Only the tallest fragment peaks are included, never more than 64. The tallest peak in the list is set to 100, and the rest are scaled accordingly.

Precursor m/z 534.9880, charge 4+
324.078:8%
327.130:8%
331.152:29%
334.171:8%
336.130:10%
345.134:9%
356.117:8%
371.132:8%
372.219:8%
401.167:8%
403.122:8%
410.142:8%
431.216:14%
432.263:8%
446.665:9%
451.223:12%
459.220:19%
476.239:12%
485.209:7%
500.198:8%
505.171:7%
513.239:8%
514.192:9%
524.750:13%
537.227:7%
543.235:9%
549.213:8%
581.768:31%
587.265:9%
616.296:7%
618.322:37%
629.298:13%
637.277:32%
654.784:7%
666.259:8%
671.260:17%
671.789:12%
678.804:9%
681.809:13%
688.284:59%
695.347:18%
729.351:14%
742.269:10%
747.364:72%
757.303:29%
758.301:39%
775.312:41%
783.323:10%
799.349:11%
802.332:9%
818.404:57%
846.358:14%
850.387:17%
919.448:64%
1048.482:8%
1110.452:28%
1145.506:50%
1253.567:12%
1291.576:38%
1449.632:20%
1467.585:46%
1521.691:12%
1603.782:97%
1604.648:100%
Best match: (carb)-RMQNDSAENETAEGEEKR
Probability: 80%
Close rivals: none in contention
Measured neutral mass: 2135.923 Da
What each peak is: 747.364 [y6], 919.448 [y8], 688.284 [b5], 818.404 [y7], 1145.506 [y10-NH3], 775.312 [b6], 758.301 [b6-NH3], 1291.576 [y11], 618.322 [y5], 637.277 [y11-H2O++], 581.768 [y10++], 757.303 [b6-H2O], 331.152 [b2], 1449.632 [y13], 459.220 [b3], 671.260 [b5-NH3], 729.351 [y6-H2O], 431.216 [a3], 846.358 [b7], 524.750 [y9++], 681.809 [y12++], 451.223 [y8-H2O++], 336.130 [b5-NH3++], 432.263 [y3], 1048.482 [y9], 485.209 [y17++++]

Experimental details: The sample was obtained from Mus musculus. Conditions of this sample: material: bone marrow myeloma cells; treatment: immunoprecipitation with anti-YBX1 antibody; extract: YBX1 immunoprecipitate, in-gel trypsin digest. The proteins underwent trypsin digestion. MS2 spectra: CID, acquired on Q Exactive HF.